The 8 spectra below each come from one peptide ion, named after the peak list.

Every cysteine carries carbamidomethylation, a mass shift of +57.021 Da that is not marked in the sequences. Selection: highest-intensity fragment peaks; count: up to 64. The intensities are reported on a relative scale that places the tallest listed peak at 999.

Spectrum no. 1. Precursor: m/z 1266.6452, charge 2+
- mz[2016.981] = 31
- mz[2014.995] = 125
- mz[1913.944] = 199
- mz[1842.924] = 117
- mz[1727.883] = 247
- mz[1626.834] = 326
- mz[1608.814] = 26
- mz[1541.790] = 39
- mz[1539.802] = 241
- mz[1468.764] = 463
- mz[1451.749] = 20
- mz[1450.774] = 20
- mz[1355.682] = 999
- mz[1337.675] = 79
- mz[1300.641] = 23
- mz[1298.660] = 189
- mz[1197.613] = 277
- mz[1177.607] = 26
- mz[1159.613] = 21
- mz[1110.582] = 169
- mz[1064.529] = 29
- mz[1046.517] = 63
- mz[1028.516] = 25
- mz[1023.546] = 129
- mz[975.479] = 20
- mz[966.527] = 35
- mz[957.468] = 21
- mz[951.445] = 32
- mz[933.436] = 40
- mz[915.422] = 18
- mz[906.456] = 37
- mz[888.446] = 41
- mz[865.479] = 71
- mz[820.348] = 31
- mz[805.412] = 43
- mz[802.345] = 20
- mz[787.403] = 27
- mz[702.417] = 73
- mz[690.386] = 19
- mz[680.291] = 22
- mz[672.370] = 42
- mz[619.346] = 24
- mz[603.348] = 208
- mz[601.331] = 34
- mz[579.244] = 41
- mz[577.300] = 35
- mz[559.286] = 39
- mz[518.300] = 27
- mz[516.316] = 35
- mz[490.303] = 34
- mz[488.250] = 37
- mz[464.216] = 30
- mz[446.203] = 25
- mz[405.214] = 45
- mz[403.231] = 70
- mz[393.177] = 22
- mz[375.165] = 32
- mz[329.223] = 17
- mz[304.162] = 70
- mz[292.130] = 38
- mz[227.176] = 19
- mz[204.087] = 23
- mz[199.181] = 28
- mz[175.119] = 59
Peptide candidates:
- LLSGFTADTSALGTSSGTYVSLVER 0.99
Interpreted peaks: 1355.682 (y13) | 1468.764 (y14) | 1626.834 (y16) | 1197.613 (y11) | 1727.883 (y17) | 1539.802 (y15) | 603.348 (y5) | 1913.944 (y19) | 1298.660 (y12) | 1110.582 (y10) | 1023.546 (y9) | 2014.995 (y20) | 1842.924 (y18) | 1337.675 (y13-H2O) | 702.417 (y6) | 865.479 (y7) | 403.231 (y3) | 304.162 (y2) | 1046.517 (b11-H2O) | 175.119 (y1) | 405.214 (int. LSGF) | 805.412 (b8) | 672.370 (b7-H2O) | 888.446 (b9-H2O) | 292.130 (int. SGF) | 906.456 (b9) | 516.316 (y4) | 966.527 (y8) | 490.303 (a5) | 601.331 (b6-H2O) | 2016.981 (b21) | 1064.529 (b11) | 199.181 (a2) | 518.300 (b5) | 787.403 (b8-H2O) | 1608.814 (y16-H2O) | 1177.607 (b12) | 619.346 (b6) | 393.177 (int. SGFT) | 1451.749 (y14-NH3) | 975.479 (b10-H2O) | 690.386 (b7) | 227.176 (b2)

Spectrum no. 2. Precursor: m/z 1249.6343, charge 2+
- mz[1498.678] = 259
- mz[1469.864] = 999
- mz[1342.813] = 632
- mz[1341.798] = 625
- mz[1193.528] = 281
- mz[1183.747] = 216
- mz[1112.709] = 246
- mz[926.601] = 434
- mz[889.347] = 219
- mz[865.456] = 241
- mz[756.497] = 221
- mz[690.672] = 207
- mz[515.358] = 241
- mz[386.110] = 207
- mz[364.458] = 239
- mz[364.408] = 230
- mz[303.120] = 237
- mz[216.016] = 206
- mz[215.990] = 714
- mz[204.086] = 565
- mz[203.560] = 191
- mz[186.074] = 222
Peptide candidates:
- YCTFNDDIQGTASVAVAGILAALK 0.90
From protein: Malic enzyme (me3, A4QPA0); Taxon: Danio rerio
Interpreted peaks: 1469.864 (y16) | 1342.813 (y15 13C) | 1341.798 (y15) | 926.601 (y10) | 1112.709 (y12) | 515.358 (y5) | 756.497 (y8) | 1183.747 (y13)

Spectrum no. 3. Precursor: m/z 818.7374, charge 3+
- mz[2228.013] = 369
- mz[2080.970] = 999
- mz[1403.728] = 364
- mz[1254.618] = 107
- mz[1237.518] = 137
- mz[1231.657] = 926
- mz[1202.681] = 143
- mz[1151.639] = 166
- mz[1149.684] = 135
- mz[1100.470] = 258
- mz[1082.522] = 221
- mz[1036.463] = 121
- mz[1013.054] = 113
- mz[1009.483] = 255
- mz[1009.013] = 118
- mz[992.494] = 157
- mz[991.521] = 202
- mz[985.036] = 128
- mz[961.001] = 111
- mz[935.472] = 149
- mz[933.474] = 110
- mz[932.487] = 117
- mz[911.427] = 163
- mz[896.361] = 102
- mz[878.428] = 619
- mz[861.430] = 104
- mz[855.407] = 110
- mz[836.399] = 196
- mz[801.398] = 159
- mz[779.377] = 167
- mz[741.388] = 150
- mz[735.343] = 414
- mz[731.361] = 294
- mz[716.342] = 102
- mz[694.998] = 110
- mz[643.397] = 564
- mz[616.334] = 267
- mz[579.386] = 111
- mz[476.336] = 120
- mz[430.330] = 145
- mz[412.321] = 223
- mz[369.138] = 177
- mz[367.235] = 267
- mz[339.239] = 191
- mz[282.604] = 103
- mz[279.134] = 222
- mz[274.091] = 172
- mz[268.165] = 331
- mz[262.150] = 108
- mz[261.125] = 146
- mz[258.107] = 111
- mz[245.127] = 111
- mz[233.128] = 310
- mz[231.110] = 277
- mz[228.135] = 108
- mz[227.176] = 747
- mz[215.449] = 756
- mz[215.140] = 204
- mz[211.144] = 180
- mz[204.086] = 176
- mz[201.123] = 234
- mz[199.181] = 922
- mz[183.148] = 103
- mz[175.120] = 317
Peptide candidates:
- LIFPYLELDLHSYDLGM(ox)ENR 0.90
From protein: Isocitrate dehydrogenase [NADP] (idh1, Q802Y2); Taxon: Danio rerio
Interpreted peaks: 2080.970 (y17) | 199.181 (a2) | 227.176 (b2) | 735.343 (y6) | 2228.013 (y18) | 175.120 (y1) | 731.361 (int. PYLELD) | 616.334 (int. PYLEL) | 1100.470 (y9) | 1237.518 (y10)

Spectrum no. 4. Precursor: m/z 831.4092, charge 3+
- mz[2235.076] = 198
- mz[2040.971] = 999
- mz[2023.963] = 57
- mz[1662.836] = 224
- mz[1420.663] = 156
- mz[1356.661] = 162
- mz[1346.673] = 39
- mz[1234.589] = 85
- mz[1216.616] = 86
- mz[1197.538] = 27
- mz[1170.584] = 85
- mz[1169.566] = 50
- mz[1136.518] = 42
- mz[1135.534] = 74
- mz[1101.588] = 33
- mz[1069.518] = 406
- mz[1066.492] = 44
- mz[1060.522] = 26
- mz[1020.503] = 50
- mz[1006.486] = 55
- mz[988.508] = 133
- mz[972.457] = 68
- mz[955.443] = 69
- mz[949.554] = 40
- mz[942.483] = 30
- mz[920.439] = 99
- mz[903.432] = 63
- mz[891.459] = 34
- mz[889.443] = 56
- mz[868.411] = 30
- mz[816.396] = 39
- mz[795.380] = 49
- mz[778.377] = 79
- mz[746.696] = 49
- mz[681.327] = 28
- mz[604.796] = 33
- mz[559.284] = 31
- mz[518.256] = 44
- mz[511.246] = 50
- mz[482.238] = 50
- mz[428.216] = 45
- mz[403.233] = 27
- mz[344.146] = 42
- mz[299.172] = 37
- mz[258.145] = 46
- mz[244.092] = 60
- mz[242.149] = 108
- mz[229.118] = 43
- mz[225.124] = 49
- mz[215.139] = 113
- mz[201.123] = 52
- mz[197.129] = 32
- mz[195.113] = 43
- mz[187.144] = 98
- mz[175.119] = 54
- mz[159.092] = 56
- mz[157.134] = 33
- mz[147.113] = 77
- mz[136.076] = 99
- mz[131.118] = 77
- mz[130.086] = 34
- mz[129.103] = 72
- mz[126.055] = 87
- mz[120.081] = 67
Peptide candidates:
- SGIPPPSDRPPQLEPEGNFSGWK 0.90
From protein: F-box only protein 50 (nccrp1, Q568V3); Taxon: Danio rerio
Interpreted peaks: 2040.971 (y18) | 1069.518 (y19++) | 2235.076 (y20) | 242.149 (int. QL) | 920.439 (y16-NH3++) | 147.113 (y1) | 129.103 (y1-H2O) | 972.457 (y17++) | 120.081 (Imm-F) | 2023.963 (y18-NH3) | 159.092 (Imm-W) | 889.443 (b9-H2O) | 511.246 (y9++) | 795.380 (y7) | 258.145 (b3) | 195.113 (int. PP) | 130.086 (y1-NH3) | 1101.588 (b11) | 1060.522 (y19-H2O++)

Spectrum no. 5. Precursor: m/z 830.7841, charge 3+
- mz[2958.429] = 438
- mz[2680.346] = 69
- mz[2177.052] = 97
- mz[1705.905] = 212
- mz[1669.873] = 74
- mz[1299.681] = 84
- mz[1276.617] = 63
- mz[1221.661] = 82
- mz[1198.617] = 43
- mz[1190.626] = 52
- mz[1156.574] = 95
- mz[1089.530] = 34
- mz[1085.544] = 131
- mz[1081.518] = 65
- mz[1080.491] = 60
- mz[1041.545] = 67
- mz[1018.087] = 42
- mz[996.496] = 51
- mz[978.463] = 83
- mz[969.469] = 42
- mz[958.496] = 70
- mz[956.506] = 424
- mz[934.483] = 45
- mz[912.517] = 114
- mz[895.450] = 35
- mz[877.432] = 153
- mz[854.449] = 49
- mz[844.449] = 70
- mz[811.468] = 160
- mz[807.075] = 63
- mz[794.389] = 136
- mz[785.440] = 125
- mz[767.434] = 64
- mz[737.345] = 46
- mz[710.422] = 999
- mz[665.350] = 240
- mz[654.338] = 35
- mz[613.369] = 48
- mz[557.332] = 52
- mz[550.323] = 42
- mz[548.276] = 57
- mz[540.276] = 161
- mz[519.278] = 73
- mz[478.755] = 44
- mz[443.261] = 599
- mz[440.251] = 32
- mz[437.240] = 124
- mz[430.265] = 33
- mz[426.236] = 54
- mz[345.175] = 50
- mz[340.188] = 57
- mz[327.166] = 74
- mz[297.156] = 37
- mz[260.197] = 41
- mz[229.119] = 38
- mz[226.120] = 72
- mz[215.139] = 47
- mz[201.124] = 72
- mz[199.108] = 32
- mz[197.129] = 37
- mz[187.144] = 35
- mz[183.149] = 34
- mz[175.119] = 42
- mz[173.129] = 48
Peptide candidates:
- LSGSIVVEPPIEIDETTPGLPQAK 0.99
From protein: Uncharacterized protein col6a3 isoform X1 (col6a3, A0AC58GGD6); Taxon: Danio rerio
Interpreted peaks: 710.422 (y7) | 443.261 (y4) | 665.350 (int. PPIEID) | 1705.905 (y16) | 811.468 (y8) | 785.440 (b8) | 437.240 (int. EPPI) | 912.517 (y9) | 1156.574 (y11) | 1221.661 (b12) | 327.166 (b4-H2O) | 201.124 (b2) | 226.120 (int. PQ) | 958.496 (y18-H2O++) | 844.449 (y16-H2O++) | 1041.545 (y10) | 767.434 (b8-H2O) | 340.188 (int. PIE) | 426.236 (y4-NH3) | 557.332 (b6) | 345.175 (b4) | 613.369 (y6) | 173.129 (a2) | 550.323 (int. PPIEI) | 229.119 (int. VE) | 297.156 (int. PQA) | 440.251 (b5-H2O) | 199.108 (int. TP)

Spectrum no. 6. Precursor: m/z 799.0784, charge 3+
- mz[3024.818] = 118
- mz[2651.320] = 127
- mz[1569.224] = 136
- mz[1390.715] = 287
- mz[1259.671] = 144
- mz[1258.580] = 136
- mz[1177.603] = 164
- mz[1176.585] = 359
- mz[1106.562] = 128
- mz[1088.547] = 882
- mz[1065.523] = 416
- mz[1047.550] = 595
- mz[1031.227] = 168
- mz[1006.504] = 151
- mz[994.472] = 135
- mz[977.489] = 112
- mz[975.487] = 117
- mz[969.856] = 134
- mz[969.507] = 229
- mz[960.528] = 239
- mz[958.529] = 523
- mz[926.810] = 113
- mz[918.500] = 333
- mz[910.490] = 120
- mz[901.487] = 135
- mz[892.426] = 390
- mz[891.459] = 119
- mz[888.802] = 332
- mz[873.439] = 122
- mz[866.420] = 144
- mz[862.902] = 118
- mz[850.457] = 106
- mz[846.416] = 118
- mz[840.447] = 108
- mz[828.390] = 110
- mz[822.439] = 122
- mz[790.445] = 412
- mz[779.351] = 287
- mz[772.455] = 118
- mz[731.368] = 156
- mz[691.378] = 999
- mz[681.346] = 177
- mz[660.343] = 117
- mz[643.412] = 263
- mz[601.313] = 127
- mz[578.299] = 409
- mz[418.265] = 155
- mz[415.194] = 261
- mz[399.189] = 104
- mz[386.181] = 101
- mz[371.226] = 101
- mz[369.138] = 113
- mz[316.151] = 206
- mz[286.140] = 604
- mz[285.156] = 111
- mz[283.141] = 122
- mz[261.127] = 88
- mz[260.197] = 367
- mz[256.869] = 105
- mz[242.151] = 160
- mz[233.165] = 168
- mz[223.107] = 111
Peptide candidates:
- IFAM(ox)ANDLITIEEQVLCSALK 0.99
From protein: Complement C3a.1 precursor (c3a.1, A0A8M1P7C1); Taxon: Danio rerio
Interpreted peaks: 691.378 (y6) | 1088.547 (b10-H2O) | 1047.550 (y9) | 790.445 (y7) | 578.299 (y5) | 892.426 (b8) | 260.197 (y2) | 1176.585 (y10) | 918.500 (y8) | 779.351 (b7) | 1390.715 (y12) | 233.165 (a2) | 418.265 (y4) | 901.487 (y8-NH3) | 1106.562 (b10)

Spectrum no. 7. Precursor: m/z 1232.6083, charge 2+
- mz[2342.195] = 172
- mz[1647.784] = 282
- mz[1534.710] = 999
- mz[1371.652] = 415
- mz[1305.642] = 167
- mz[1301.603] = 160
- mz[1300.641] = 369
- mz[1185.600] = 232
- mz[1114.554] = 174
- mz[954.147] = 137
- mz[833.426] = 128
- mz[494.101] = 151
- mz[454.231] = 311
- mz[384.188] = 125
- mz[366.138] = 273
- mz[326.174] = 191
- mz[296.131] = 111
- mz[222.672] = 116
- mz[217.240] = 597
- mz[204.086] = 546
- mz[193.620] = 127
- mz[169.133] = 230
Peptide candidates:
- YSPVEQLLYAWDDGYQILYK 0.90
From protein: Olfactomedin-like protein 3A (olfml3a, Q29RB4); Taxon: Danio rerio
Interpreted peaks: 1534.710 (y12) | 1371.652 (y11) | 1300.641 (y10) | 454.231 (int. PVEQ) | 1647.784 (y13) | 1114.554 (y9)

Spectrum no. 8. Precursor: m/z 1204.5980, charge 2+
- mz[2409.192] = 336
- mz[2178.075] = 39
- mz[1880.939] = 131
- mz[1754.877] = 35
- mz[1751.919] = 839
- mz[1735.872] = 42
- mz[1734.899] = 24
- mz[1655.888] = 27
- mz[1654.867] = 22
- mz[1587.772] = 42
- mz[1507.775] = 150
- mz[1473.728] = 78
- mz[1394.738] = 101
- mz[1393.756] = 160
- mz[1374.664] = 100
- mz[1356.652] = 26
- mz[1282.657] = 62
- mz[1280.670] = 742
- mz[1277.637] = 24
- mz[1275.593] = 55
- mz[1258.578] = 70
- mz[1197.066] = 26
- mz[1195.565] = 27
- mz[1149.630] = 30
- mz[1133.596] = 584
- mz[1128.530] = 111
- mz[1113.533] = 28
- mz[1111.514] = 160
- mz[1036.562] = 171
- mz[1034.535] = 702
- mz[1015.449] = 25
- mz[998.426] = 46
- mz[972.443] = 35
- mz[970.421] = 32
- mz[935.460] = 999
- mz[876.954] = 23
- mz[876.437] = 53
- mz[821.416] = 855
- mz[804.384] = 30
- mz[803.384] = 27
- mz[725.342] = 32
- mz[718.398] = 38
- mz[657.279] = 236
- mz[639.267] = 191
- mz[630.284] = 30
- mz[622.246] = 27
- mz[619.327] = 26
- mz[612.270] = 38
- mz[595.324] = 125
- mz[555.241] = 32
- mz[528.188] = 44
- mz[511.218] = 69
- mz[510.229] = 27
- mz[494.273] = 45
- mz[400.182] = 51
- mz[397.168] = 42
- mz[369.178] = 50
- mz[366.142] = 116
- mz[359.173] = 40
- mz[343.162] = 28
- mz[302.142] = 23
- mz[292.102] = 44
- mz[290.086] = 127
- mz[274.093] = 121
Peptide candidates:
- GVGADQEPFNLFVVNPETGYVR 0.99
From protein: Desmoglein-2.1 (dsg2.1, H2EQR6); Taxon: Danio rerio
Interpreted peaks: 935.460 (y8) | 821.416 (y7) | 1751.919 (y15) | 1280.670 (y11) | 1034.535 (y9) | 1133.596 (y10) | 657.279 (b7) | 639.267 (b7-H2O) | 1111.514 (b11-NH3) | 1393.756 (y12) | 1507.775 (y13) | 1880.939 (y16) | 595.324 (y5) | 1128.530 (b11) | 1374.664 (b13) | 1473.728 (b14) | 1258.578 (b12-NH3) | 511.218 (b6-NH3) | 1275.593 (b12) | 400.182 (b5) | 998.426 (b10-NH3) | 494.273 (y4) | 1587.772 (b15) | 359.173 (int. PFN) | 2178.075 (y19-NH3) | 718.398 (int. PFNLFV) | 804.384 (y7-NH3) | 343.162 (int. VGAD) | 510.229 (b6-H2O) | 619.327 (int. PFNLF) | 1356.652 (b13-H2O) | 1015.449 (b10) | 1734.899 (y15-NH3) | 1654.867 (y14)

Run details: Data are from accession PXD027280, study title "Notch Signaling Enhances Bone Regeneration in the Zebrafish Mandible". The sample was sourced from Danio rerio. Peptides were produced with trypsin as the protease. Mass spectrometer used: Q Exactive HF. Peaks come from MaxQuant's processed lists, in which most multiply charged fragments are given as 1+.